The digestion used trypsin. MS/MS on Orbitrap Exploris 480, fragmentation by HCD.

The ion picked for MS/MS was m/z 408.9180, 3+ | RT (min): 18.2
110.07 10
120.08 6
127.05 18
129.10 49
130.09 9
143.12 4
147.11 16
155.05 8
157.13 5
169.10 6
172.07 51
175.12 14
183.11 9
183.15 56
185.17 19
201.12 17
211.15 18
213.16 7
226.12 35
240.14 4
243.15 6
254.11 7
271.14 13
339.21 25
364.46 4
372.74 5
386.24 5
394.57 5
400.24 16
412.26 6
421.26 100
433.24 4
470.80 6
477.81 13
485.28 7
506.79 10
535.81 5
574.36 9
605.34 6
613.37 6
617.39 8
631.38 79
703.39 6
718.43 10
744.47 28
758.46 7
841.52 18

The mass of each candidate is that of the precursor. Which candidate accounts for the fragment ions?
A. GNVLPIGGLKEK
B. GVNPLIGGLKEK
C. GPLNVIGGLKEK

A - GNVLPIGGLKEK.

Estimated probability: 0.99
Ion assignments: 421.26 = y8(2+); 631.38 = y6; 183.15 = internal-LP-CO; 172.07 = b2; 129.10 = y1-H2O; 744.47 = y7; 185.17 = internal-VL-CO; 841.52 = y8; 211.15 = internal-LP; 147.11 = y1; 271.14 = b3; 477.81 = y9(2+); 130.09 = y1-NH3; 574.36 = y5; 155.05 = b2-NH3; 213.16 = internal-VL; 254.11 = b3-NH3; 412.26 = y8-H2O(2+); 613.37 = y6-H2O; 243.15 = a3; 386.24 = y3-H2O; 372.74 = y7(2+)